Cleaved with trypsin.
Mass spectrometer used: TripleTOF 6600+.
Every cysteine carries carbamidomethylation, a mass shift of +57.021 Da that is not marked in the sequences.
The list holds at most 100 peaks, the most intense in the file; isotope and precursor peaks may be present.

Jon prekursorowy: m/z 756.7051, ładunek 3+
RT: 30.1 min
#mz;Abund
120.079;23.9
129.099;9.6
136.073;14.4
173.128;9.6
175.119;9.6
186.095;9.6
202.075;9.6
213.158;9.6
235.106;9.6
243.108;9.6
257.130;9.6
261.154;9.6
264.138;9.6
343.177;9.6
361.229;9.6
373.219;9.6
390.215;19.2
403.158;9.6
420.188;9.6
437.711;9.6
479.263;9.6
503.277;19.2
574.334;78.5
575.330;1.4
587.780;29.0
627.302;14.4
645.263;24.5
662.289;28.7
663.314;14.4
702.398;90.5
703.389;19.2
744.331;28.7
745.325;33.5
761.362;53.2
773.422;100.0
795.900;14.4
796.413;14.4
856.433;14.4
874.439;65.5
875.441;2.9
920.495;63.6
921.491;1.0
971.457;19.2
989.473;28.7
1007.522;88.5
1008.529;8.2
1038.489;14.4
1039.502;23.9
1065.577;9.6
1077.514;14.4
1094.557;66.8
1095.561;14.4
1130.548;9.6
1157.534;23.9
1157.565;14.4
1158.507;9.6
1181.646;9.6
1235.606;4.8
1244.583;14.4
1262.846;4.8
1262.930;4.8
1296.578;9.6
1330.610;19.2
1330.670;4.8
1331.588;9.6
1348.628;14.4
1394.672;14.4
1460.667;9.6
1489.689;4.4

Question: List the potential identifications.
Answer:
- QYQQNVIDNASSFAQALQSR [99%]

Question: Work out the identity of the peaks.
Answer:
y1 175.12
y3 390.22
y5 574.33
y6 702.40
y7 773.42
y8 920.50
y9 1007.52
y10 1094.56
y13 1394.67
b3 420.19
b5 662.29
b6 761.36
b7 874.44
b8 989.47
b12 1348.63
y10-NH3 1077.51
b3-NH3 403.16
b5-NH3 645.26
b6-NH3 744.33
b7-H2O 856.43
b8-H2O 971.46
b10-NH3 1157.53
b12-H2O 1330.61
b12-NH3 1331.59
a2 264.14
int VI 213.16
int SF 235.11
int QN 243.11
imm F 120.08
imm Y 136.07
b7+i 875.44
y8+i 921.49
y9+i 1008.53
y10+i 1095.56

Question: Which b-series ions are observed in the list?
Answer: b3, b5, b6, b7, b8 and b12.

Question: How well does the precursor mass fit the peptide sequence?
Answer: By calculation the m/z is 756.7050, which means an error of +0.2 ppm.

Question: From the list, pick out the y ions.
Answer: y1, y3, y5, y6, y7, y8, y9, y10 and y13.